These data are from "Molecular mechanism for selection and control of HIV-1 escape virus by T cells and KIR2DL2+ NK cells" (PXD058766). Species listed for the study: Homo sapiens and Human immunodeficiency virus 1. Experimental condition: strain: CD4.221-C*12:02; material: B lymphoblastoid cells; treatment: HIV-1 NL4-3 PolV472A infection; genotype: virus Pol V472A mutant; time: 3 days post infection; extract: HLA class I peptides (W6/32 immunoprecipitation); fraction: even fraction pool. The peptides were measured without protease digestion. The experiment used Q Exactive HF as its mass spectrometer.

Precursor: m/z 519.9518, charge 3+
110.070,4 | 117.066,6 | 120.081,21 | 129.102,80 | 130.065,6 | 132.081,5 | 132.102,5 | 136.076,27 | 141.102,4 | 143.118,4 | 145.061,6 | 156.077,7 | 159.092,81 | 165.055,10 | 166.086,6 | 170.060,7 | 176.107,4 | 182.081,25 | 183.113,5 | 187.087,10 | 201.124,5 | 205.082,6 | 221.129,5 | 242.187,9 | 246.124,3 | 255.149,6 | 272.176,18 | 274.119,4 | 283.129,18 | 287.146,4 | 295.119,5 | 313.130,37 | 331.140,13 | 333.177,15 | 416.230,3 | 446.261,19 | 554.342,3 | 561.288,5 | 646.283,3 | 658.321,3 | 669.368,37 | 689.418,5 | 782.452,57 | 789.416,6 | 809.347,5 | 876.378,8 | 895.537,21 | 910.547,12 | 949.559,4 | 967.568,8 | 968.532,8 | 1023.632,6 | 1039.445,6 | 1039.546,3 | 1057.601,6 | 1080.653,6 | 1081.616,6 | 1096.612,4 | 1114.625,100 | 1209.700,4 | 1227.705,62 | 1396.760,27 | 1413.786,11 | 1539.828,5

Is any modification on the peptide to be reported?
No, nothing to report.

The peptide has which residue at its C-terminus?
That is glutamate (E).

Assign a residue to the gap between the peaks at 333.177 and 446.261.
A difference of 113.084 is observed; it matches leucine or isoleucine (L/I), residue mass 113.084.

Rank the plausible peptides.
GSWIGLRNLDLKGE [near certain, 99%]

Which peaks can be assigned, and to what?
a(2) = 117.066, b(2) = 145.061, imm. W = 159.092, y(2) = 205.082, internal-LK = 242.187, internal-SW-CO = 246.124, internal-SW = 274.119, b(3)-H2O = 313.130, b(3) = 331.140, y(3) = 333.177, y(4) = 446.261, y(5) = 561.288, y(9) = 1057.601, y(10)-H2O = 1096.612, y(10) = 1114.625, y(11)-H2O = 1209.700, y(11) = 1227.705, y(12)-NH3 = 1396.760, y(12) = 1413.786

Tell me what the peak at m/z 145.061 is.
The identity of the m/z 145.061 peak is b(2): the first 2 residues (GS), charge 1+.